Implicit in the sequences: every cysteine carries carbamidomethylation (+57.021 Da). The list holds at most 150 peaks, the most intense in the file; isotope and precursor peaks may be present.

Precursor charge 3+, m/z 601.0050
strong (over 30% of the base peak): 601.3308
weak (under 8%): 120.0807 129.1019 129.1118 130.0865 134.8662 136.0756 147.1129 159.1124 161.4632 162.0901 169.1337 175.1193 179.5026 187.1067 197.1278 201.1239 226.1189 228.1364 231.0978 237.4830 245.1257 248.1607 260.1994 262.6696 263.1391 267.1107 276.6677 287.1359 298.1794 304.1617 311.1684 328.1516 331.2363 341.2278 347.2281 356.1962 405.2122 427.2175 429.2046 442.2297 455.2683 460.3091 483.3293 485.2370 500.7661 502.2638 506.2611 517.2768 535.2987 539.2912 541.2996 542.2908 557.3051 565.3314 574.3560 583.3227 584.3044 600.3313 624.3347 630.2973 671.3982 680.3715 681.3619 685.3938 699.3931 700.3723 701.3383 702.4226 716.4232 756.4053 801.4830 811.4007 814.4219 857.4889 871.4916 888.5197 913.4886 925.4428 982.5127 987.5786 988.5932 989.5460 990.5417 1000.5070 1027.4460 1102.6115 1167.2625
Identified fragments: {"814.4219": "b7", "888.5197": "y8", "702.4226": "y6", "982.5127": "b9-H2O", "671.3982": "a6", "801.4830": "y7", "455.2683": "b4", "541.2996": "b10-H2O++", "574.3560": "y5", "1102.6115": "y10", "913.4886": "b8", "685.3938": "y6-NH3", "248.1607": "y2", "120.0807": "imm. F", "129.1019": "y1-H2O", "987.5786": "y9", "147.1129": "y1", "159.1124": "VS-CO internal", "699.3931": "b6", "1000.5070": "b9", "187.1067": "VS internal", "347.2281": "y3", "535.2987": "b5-NH3", "460.3091": "y4", "500.7661": "b9++", "871.4916": "y8-NH3", "276.6677": "b5++", "228.1364": "b4++", "341.2278": "b3", "130.0865": "y1-NH3", "201.1239": "VT internal", "129.1118": "imm. R"}
Ranked matches:
#1 LARNPFDVSVQNLVTK | firm
Formula: C80H133N23O24
Monoisotopic mass: 1799.9894 Da
Explained intensity: 21%
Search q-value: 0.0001
Species: Trichoplusia ni
Stretches of unproven order: L1-R3

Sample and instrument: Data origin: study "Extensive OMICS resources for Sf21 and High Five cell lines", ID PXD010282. Species listed for the study: Spodoptera frugiperda and Trichoplusia ni. Experimental condition: strain: High Five; material: cells; extract: tryptic peptides, high pH reversed-phase prefractionated; method: MaxQuant Andromeda peak list, HCD FTMS. Digestion enzyme: trypsin. Charge deconvolution was applied to those fragments whose charge was readable.